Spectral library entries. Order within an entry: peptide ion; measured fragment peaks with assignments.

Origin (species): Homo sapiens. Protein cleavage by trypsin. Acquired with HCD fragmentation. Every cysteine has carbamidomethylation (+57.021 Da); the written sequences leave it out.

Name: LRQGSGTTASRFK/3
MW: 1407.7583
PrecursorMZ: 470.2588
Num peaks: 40
145.097 101
147.113 117 y(1)
257.659 114
304.680 109 y(5)^2
318.684 79
327.689 156
328.185 83
336.693 91
341.685 98 b(7)-18^2
350.693 83 b(7)^2
355.203 287 y(6)^2
370.197 82
378.214 156
381.881 216
383.206 128
391.867 83
392.209 233 b(8)-18^2
405.730 96 y(7)^2
409.876 175
416.226 83 int. TASR
437.712 80
449.916 109
455.276 112 b(4)
458.253 281
464.257 497 precursor-18^3
480.259 90
537.315 641 y(4)
542.304 200 b(5)
571.332 85 a(6)
599.326 611 b(6)
608.352 999 y(5)
656.355 115
672.373 113
682.365 192 b(7)-18
700.373 420 b(7)
709.399 806 y(6)
783.409 128 b(8)-18
801.429 107 b(8)
810.455 93 y(7)
867.466 91 y(8)
Estimated probability: 99%